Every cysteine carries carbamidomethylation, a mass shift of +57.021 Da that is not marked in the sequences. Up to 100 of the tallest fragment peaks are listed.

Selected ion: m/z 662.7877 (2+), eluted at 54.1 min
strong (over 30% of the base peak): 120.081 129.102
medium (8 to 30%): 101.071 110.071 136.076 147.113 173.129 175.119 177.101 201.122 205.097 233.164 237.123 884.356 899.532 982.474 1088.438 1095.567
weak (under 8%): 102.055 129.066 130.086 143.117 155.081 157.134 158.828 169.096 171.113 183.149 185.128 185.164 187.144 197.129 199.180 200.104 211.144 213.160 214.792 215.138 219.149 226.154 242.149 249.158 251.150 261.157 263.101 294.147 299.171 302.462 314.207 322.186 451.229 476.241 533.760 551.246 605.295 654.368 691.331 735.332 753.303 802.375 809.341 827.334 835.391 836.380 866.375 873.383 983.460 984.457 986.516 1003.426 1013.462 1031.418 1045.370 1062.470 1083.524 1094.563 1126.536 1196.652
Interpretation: AIHECSEGFGFA
Posterior probability: 0.99
Precursor error: +4.1 ppm; Explained intensity: 36%; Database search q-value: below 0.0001; Order not shown by the fragments: A1-I2, C5-E7, F11-A12
Ions assigned:
102.055 → E immonium
110.071 → H immonium
120.081 → F immonium
157.134 → a2
185.128 → b2
237.123 → y2
294.147 → y3
322.186 → b3
451.229 → b4
827.334 → b7
884.356 → b8
1003.426 → a9
1031.418 → b9
1088.438 → b10

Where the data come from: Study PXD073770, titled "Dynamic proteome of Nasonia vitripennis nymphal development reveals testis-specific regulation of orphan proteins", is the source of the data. The origin of the sample is Nasonia vitripennis. Protease: trypsin. Data acquired on Q Exactive HF.